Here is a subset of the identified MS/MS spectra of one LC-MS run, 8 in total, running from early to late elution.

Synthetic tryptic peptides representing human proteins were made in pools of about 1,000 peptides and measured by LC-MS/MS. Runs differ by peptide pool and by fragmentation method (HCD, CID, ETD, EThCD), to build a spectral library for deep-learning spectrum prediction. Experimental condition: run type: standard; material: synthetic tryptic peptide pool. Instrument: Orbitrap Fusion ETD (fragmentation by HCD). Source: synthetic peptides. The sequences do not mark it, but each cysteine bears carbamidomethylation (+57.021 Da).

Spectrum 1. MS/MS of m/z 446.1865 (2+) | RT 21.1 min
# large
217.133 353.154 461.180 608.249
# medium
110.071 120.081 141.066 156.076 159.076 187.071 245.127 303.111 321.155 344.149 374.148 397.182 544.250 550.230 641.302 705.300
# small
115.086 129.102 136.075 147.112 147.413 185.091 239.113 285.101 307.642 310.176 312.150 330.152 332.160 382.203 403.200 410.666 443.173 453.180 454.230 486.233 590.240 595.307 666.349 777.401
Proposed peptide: ADPFSAM[Oxidation]H
ID confidence: firm, 99%
Bonds covered: 7 of 7 | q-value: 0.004
Peak identities:
| m/z | ion |
|---|---|
| 156.076 | y1 +H |
| 303.111 | y2 +M[Oxidation] |
| 374.148 | y3 +A |
| 461.180 | y4 +S |
| 608.249 | y5 +F |
| 705.300 | y6 +P |
| 353.154 | y6²⁺ |
| 410.666 | y7²⁺ +D |
| 187.071 | b2 +AD |
| 239.113 | y2-CH4SO |
| 285.101 | y2-H2O |
| 397.182 | y4-CH4SO |
| 443.173 | y4-H2O |
| 544.250 | y5-CH4SO |
| 590.240 | y5-H2O |
| 641.302 | y6-CH4SO |
| 321.155 | y6-CH4SO²⁺ |
| 344.149 | y6-H2O²⁺ |
| 159.076 | a2 |
| 217.133 | int(PF-CO) |
| 245.127 | int(PF) |
| 332.160 | int(PFS) |
| 403.200 | int(PFSA) |
| 453.180 | int(FSAM[Oxidation]) |
| 550.230 | int(PFSAM[Oxidation]) |
| 110.071 | imm. H |
| 120.081 | imm. F |

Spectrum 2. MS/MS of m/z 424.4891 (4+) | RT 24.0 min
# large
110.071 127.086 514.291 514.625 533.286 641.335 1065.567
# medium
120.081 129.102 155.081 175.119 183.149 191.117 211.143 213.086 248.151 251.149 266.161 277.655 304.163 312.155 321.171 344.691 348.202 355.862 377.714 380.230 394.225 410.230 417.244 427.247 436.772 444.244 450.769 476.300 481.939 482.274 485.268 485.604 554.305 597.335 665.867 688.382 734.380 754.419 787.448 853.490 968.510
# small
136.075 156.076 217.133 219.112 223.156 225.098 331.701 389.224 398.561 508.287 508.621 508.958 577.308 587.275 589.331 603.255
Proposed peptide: GPPLHKPDVISHLER
ID confidence: firm, 99%
Bonds covered: 14 of 14 | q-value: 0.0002
Peak identities:
| m/z | ion |
|---|---|
| 175.119 | y1 +R |
| 304.163 | y2 +E |
| 417.244 | y3 +L |
| 554.305 | y4 +H |
| 277.655 | y4²⁺ |
| 641.335 | y5 +S |
| 321.171 | y5²⁺ |
| 754.419 | y6 +I |
| 377.714 | y6²⁺ |
| 853.490 | y7 +V |
| 427.247 | y7²⁺ |
| 968.510 | y8 +D |
| 1065.567 | y9 +P |
| 533.286 | y9²⁺ |
| 355.862 | y9³⁺ |
| 597.335 | y10²⁺ +K |
| 398.561 | y10³⁺ |
| 665.867 | y11²⁺ +H |
| 444.244 | y11³⁺ |
| 481.939 | y12³⁺ +L |
| 514.291 | y13³⁺ +P |
| 410.230 | y14⁴⁺ +P |
| 155.081 | b2 +GP |
| 127.086 | a2 |
| 183.149 | int(PL-CO) |
| 211.143 | int(PL) |
| 213.086 | int(PD) |
| 223.156 | int(LH-CO) |
| 225.098 | int(SH) |
| 251.149 | int(LH) |
| 266.161 | int(HK) |
| 312.155 | int(PDV) |
| 348.202 | int(PLH) |
| 476.300 | int(PLHK) |
| 688.382 | int(PLHKPD) |
| 110.071 | imm. H |
| 482.274 | y12³⁺+i |
| 514.625 | y13³⁺+i |

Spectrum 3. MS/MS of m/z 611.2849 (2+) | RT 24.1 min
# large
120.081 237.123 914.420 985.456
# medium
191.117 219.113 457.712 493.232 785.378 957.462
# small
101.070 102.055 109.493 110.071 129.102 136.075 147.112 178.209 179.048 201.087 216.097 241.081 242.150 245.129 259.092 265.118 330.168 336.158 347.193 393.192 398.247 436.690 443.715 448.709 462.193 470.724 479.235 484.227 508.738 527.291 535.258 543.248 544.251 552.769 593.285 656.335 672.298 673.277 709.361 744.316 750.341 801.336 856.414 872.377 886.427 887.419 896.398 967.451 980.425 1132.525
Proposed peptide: LQREEEEAFA
ID confidence: good, 90%
Bonds covered: 8 of 9 | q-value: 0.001
Peak identities:
| m/z | ion |
|---|---|
| 237.123 | y2 +FA |
| 980.425 | y8 |
| 242.150 | b2 +LQ |
| 398.247 | b3 +R |
| 527.291 | b4 +E |
| 656.335 | b5 +E |
| 785.378 | b6 +E |
| 393.192 | b6²⁺ |
| 914.420 | b7 +E |
| 457.712 | b7²⁺ |
| 985.456 | b8 +A |
| 493.232 | b8²⁺ |
| 1132.525 | b9 +F |
| 219.113 | y2-H2O |
| 448.709 | b7-H2O²⁺ |
| 967.451 | b8-H2O |
| 484.227 | b8-H2O²⁺ |
| 886.427 | a7 |
| 957.462 | a8 |
| 201.087 | int(EA) |
| 241.081 | int(EE-H2O) |
| 259.092 | int(EE) |
| 543.248 | int(QREE) |
| 101.070 | imm. Q |
| 102.055 | imm. E |
| 120.081 | imm. F |
| 887.419 | a7+i |

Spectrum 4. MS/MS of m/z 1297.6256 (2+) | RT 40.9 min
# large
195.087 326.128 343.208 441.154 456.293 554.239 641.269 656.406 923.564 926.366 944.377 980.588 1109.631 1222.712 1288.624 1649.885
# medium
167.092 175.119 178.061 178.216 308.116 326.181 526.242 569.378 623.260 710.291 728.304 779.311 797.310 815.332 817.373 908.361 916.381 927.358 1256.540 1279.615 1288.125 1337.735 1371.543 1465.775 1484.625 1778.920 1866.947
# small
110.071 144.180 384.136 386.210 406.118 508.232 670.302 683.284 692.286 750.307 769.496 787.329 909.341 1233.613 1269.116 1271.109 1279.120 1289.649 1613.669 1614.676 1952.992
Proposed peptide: GHMDLSSSEPSQDIEGPGLSILPAR via the M+1 peak
ID confidence: good, 90%
Bonds covered: 19 of 24
Peak identities:
| m/z | ion |
|---|---|
| 175.119 | y1 +R |
| 343.208 | y3 +PA |
| 456.293 | y4 +L |
| 569.378 | y5 +I |
| 656.406 | y6 +S |
| 769.496 | y7 +L |
| 923.564 | y9 +PG |
| 980.588 | y10 +G |
| 1109.631 | y11 +E |
| 1222.712 | y12 +I |
| 1337.735 | y13 +D |
| 1649.885 | y16 +PSQ |
| 1778.920 | y17 +E |
| 1952.992 | y19 +SS |
| 195.087 | b2 +GH |
| 326.128 | b3 +M |
| 441.154 | b4 +D |
| 554.239 | b5 +L |
| 641.269 | b6 +S |
| 728.304 | b7 +S |
| 815.332 | b8 +S |
| 944.377 | b9 +E |
| 1371.543 | b13 |
| 1484.625 | b14 +I |
| 1613.669 | b15 +E |
| 326.181 | y3-NH3 |
| 308.116 | b3-H2O |
| 623.260 | b6-H2O |
| 710.291 | b7-H2O |
| 926.366 | b9-H2O |
| 167.092 | a2 |
| 526.242 | a5 |
| 787.329 | a8 |
| 916.381 | a9 |
| 1288.125 | prec-H2O²⁺ |
| 1288.624 | prec-NH3²⁺ |
| 384.136 | int(HMD) |
| 670.302 | int(PSQDIE) |
| 110.071 | imm. H |
| 927.358 | b9-H2O+i |
| 1614.676 | b15+i |

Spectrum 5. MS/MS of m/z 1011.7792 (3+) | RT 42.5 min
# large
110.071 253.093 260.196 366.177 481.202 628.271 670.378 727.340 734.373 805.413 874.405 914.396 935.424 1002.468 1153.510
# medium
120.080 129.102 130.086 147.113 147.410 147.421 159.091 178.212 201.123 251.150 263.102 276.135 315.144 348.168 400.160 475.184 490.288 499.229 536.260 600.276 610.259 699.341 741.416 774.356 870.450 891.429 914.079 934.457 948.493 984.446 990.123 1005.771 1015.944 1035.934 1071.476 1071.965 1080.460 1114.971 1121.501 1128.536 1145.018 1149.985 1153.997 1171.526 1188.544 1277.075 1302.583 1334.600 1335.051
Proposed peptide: DIHDFVFQWQEDETN[Deamidated]GHEAPM[Oxidation]TEIK
ID confidence: good, 85%
Next best: DIHDFVFQWQ[Deamidated]EDETNGHEAPM[Oxidation]TEIK [speculative, 5%]; DIHDFVFQWQEDETNGHEAPM[Oxidation]TEIK via the M+1 peak [speculative, 5%]
Bonds covered: 15 of 24
Peak identities (first sequence):
| m/z | ion |
|---|---|
| 147.113 | y1 +K |
| 260.196 | y2 +I |
| 490.288 | y4 +TE |
| 734.373 | y6 +PM[Oxidation] |
| 805.413 | y7 +A |
| 934.457 | y8 +E |
| 536.260 | y9²⁺ +H |
| 1128.536 | y10 +G |
| 1080.460 | y18²⁺ |
| 1153.997 | y19²⁺ +F |
| 1277.075 | y21²⁺ +FV |
| 366.177 | b3 +DIH |
| 481.202 | b4 +D |
| 628.271 | b5 +F |
| 727.340 | b6 +V |
| 874.405 | b7 +F |
| 1002.468 | b8 +Q |
| 1188.544 | b9 +W |
| 1114.971 | b18²⁺ |
| 129.102 | y1-H2O |
| 130.086 | y1-NH3 |
| 670.378 | y6-CH4SO |
| 741.416 | y7-CH4SO |
| 870.450 | y8-CH4SO |
| 914.396 | y16-H2O²⁺ |
| 348.168 | b3-H2O |
| 610.259 | b5-H2O |
| 984.446 | b8-H2O |
| 1171.526 | b9-NH3 |
| 201.123 | a2 |
| 600.276 | a5 |
| 699.341 | a6 |
| 1005.771 | prec-H2O³⁺ |
| 251.150 | int(IH) |
| 253.093 | int(HD) |
| 263.102 | int(DF) |
| 276.135 | int(FQ) |
| 315.144 | int(QW) |
| 400.160 | int(HDF) |
| 475.184 | int(PM[Oxidation]TE) |
| 499.229 | int(HDFV) |
| 110.071 | imm. H |
| 120.080 | imm. F |
| 159.091 | imm. W |

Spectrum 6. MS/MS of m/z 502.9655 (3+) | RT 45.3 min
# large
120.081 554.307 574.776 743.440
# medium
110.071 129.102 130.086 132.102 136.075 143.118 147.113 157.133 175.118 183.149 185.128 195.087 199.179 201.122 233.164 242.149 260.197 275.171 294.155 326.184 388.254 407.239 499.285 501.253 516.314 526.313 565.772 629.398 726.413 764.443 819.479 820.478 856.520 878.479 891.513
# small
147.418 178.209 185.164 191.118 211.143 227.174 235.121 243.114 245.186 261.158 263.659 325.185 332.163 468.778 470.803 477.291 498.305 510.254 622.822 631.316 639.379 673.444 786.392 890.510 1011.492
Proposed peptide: GHVLFPLNLQLGAK
ID confidence: firm, 99%
Bonds covered: 11 of 13 | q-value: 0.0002
Peak identities:
| m/z | ion |
|---|---|
| 147.113 | y1 +K |
| 275.171 | y3 +GA |
| 388.254 | y4 +L |
| 516.314 | y5 +Q |
| 629.398 | y6 +L |
| 743.440 | y7 +N |
| 856.520 | y8 +L |
| 477.291 | y9²⁺ +P |
| 195.087 | b2 +GH |
| 294.155 | b3 +V |
| 407.239 | b4 +L |
| 554.307 | b5 +F |
| 326.184 | b6²⁺ +P |
| 764.443 | b7 +L |
| 878.479 | b8 +N |
| 129.102 | y1-H2O |
| 130.086 | y1-NH3 |
| 201.122 | y2-NH3 |
| 499.285 | y5-NH3 |
| 726.413 | y7-NH3 |
| 468.778 | y9-NH3²⁺ |
| 526.313 | a5 |
| 183.149 | int(PL-CO) |
| 211.143 | int(PL) |
| 233.164 | int(LF-CO) |
| 242.149 | int(LQ) |
| 261.158 | int(LF) |
| 325.185 | int(PLN) |
| 110.071 | imm. H |
| 120.081 | imm. F |

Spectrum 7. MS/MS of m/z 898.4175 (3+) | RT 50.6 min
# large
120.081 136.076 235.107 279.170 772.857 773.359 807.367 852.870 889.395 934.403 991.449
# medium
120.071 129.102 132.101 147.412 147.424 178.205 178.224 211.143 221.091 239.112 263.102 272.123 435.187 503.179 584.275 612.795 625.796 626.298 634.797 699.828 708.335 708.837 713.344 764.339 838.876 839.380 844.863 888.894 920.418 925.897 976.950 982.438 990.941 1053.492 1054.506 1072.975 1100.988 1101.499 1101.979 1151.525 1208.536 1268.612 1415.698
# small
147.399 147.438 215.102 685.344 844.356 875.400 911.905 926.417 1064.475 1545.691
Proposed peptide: THVRTQNSENTFECYLYGVDFL
ID confidence: firm, 99%
Bonds covered: 12 of 21 | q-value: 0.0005
Peak identities:
| m/z | ion |
|---|---|
| 132.101 | y1 +L |
| 279.170 | y2 +F |
| 713.344 | y6 |
| 239.112 | b2 +TH |
| 1053.492 | b9 |
| 584.275 | b10²⁺ +N |
| 634.797 | b11²⁺ +T |
| 708.335 | b12²⁺ +F |
| 772.857 | b13²⁺ +E |
| 852.870 | b14²⁺ +C |
| 934.403 | b15²⁺ +Y |
| 990.941 | b16²⁺ +L |
| 1100.988 | b18²⁺ +YG |
| 625.796 | b11-H2O²⁺ |
| 699.828 | b12-NH3²⁺ |
| 764.339 | b13-NH3²⁺ |
| 844.356 | b14-NH3²⁺ |
| 925.897 | b15-NH3²⁺ |
| 982.438 | b16-NH3²⁺ |
| 215.102 | int(VD) |
| 221.091 | int(YG) |
| 235.107 | int(DF-CO) |
| 263.102 | int(DF) |
| 272.123 | int(GVD) |
| 435.187 | int(YGVD) |
| 120.081 | imm. F |
| 136.076 | imm. Y |
| 708.837 | b12²⁺+i |
| 773.359 | b13²⁺+i |
| 991.449 | b16²⁺+i |

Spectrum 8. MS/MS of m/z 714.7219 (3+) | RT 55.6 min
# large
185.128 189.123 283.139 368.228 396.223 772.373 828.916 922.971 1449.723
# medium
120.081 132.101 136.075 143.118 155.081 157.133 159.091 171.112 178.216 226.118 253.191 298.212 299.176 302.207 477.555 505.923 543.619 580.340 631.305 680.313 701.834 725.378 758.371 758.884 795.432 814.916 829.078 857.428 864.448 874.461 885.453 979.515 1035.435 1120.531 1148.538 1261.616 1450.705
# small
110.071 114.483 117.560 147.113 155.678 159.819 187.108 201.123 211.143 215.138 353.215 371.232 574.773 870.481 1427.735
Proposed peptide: LALPGAGIPFWSHHGDAILGL
ID confidence: firm, 99%
Bonds covered: 9 of 20 | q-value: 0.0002
Peak identities:
| m/z | ion |
|---|---|
| 132.101 | y1 +L |
| 189.123 | y2 +G |
| 302.207 | y3 +L |
| 795.432 | y8 |
| 1449.723 | y13 |
| 922.971 | y18²⁺ |
| 979.515 | y19²⁺ +L |
| 185.128 | b2 +LA |
| 298.212 | b3 +L |
| 580.340 | b7 |
| 828.916 | b16²⁺ |
| 171.112 | y2-H2O |
| 157.133 | a2 |
| 155.081 | int(PG) |
| 211.143 | int(LP) |
| 226.118 | int(PGA) |
| 283.139 | int(PGAG) |
| 396.223 | int(PGAGI) |
| 110.071 | imm. H |
| 120.081 | imm. F |
| 159.091 | imm. W |
| 1450.705 | y13+i |